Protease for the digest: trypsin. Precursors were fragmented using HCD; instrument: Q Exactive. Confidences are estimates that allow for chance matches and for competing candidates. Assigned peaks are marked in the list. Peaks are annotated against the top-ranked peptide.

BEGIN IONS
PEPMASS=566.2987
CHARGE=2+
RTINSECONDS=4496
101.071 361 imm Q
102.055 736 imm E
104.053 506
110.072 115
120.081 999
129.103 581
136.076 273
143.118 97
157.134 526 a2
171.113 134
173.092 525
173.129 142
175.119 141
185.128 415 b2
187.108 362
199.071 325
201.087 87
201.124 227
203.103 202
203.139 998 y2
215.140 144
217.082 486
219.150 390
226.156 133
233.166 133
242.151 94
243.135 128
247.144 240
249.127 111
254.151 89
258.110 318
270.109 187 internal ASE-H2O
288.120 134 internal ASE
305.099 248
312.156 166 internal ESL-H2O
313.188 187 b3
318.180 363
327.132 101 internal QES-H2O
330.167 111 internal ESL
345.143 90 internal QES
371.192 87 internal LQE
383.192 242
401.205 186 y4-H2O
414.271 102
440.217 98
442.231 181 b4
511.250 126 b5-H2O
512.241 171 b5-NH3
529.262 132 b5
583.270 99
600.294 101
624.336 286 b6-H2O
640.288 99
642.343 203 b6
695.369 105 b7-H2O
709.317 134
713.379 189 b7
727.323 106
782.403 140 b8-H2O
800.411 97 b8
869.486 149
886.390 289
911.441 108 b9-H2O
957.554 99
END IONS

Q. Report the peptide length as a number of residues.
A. Number of residues: 11.

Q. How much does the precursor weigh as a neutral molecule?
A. The m/z less the proton mass (1.00728), all multiplied by 2, is 1130.583 Da.

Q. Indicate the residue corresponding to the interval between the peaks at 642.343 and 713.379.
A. The observed gap, 71.036, agrees with the residue mass of alanine (A), 71.037.

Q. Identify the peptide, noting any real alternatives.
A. ALQESLASELA
ID confidence: almost certain

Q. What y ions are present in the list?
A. y2.

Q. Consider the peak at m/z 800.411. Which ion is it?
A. The signal at m/z 800.411 is annotated b8: the first 8 residues (ALQESLAS), charge 1+.

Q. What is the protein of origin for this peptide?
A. F-ATPase gamma subunit (Mp_5g19870, A0AAF6BK76), residues 327 to 337 (other genes whose proteins hold it: 1).